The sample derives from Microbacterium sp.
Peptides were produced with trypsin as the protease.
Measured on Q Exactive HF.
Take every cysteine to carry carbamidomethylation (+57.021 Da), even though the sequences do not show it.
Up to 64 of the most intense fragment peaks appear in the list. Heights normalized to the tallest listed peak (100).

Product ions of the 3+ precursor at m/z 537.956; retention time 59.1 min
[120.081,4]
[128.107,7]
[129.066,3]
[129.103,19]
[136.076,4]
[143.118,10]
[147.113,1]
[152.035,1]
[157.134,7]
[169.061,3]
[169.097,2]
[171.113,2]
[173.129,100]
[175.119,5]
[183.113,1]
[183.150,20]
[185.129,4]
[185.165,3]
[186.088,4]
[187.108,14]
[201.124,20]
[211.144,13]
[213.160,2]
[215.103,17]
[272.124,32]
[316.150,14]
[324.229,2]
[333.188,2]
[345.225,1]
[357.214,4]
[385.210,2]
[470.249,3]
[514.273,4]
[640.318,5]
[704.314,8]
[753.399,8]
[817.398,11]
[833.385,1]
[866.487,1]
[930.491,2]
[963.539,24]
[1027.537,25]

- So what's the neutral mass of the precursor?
  The calculation (m/z − 1.00728) × 3 returns 1610.846 Da.

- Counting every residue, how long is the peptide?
  It contains 15 residues.

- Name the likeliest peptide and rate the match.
  1. TVDVGIPILSM[+15.9949]HSAR (99%)

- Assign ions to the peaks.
  * 143.118 = int(GI-CO)
* 171.113 = int(GI)
* 173.129 = a2
* 175.119 = y1
* 183.113 = b2-H2O
* 183.150 = int(IP-CO)
* 187.108 = int(VD-CO)
* 201.124 = b2
* 211.144 = int(IP)
* 215.103 = int(VD)
* 272.124 = int(DVG)
* 316.150 = b3
* 324.229 = int(IPI)
* 333.188 = y3
* 385.210 = int(DVGI)
* 470.249 = y4
* 514.273 = y9 2+
* 640.318 = y6-CH4SO
* 704.314 = y6
* 753.399 = y7-CH4SO
* 817.398 = y7
* 866.487 = y8-CH4SO
* 930.491 = y8
* 963.539 = y9-CH4SO
* 1027.537 = y9